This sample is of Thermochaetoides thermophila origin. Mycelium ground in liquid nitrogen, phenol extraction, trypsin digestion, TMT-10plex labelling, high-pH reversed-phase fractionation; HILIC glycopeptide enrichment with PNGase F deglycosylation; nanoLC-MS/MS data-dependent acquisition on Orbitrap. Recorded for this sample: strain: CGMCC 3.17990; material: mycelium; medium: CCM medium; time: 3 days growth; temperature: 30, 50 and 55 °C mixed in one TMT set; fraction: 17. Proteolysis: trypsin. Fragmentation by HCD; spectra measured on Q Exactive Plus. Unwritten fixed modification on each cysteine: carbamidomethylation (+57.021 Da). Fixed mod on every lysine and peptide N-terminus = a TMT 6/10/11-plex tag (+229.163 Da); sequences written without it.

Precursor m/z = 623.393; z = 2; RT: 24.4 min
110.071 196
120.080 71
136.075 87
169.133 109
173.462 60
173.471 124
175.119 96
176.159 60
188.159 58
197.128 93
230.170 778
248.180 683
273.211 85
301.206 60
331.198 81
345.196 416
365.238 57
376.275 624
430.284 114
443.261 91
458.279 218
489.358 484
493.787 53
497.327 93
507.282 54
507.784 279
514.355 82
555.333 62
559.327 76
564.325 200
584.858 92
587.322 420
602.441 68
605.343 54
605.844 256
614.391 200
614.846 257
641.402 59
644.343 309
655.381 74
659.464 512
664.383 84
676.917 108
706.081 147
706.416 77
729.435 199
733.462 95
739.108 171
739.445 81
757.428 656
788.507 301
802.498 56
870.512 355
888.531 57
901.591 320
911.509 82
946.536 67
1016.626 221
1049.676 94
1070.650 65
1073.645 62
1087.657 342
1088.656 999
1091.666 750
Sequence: DLEGIIK
Match probability: 75%
Not ruled out: DLEGLLK - 20%
The sequence fits with Ile and with Leu.
Fragment annotation (first sequence):
m/z 230.170: whole tag
m/z 345.196: b1+
m/z 376.275: y1+
m/z 430.284: a2+
m/z 458.279: b2+
m/z 489.358: y2+
m/z 559.327: a3+
m/z 587.322: b3+
m/z 602.441: y3+
m/z 614.391: parent-H2O++
m/z 644.343: b4+
m/z 659.464: y4+
m/z 729.435: a5+
m/z 757.428: b5+
m/z 788.507: y5+
m/z 870.512: b6+
m/z 901.591: y6+